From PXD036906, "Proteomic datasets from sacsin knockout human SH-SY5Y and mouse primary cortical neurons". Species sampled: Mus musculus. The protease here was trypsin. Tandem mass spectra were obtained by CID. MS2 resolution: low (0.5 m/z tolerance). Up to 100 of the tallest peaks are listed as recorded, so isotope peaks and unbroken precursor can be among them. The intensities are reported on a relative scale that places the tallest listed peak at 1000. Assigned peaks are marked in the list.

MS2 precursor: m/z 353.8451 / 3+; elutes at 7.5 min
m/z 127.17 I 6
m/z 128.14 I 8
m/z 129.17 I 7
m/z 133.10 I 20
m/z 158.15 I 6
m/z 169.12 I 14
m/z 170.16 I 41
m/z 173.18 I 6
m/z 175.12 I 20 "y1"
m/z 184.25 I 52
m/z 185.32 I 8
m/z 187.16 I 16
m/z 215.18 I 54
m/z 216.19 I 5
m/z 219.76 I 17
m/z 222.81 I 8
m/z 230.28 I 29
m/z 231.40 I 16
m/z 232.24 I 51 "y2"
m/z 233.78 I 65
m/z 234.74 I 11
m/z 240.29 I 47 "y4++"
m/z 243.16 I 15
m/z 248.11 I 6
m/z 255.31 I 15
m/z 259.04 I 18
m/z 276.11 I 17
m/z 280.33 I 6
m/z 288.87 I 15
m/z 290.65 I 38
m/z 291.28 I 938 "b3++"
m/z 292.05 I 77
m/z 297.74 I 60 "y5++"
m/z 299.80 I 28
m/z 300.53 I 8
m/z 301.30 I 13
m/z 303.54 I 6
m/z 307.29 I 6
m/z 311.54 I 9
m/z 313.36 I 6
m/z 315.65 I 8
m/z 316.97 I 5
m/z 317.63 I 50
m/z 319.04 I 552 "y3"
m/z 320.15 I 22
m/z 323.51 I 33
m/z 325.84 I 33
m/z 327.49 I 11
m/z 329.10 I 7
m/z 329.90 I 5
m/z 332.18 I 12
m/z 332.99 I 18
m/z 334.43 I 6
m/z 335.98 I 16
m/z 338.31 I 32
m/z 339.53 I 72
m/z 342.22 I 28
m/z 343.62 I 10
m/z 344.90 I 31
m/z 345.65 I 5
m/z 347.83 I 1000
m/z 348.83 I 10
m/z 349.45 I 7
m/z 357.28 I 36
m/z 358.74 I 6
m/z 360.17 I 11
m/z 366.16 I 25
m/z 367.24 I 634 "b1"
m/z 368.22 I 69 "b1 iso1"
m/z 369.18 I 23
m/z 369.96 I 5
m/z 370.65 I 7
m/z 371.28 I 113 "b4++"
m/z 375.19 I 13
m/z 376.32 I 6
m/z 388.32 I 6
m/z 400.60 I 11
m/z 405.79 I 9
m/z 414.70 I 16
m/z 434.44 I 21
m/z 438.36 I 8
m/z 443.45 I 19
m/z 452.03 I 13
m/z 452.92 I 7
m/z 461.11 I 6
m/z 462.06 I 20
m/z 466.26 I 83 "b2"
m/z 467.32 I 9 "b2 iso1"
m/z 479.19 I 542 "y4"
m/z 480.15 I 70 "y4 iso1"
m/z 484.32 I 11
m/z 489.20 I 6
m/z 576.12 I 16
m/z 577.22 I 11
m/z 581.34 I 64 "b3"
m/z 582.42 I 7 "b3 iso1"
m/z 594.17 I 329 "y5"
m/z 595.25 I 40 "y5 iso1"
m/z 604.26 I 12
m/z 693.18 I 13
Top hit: [TMT6plex]-HVDC[Carbamidomethyl]SGR (confident, 99%)
Modified residues: a TMT 6/10/11-plex tag on the N-terminus and carbamidomethylation on C4
Precursor mass error: +0.4 ppm
Bond coverage: 6 of 6
Protein: Oligodendrocyte-myelin glycoprotein (Omg, Q63912)
Position in protein: 38-44
Precursor neutral mass: 1058.513 Da
Order not shown by the fragments: none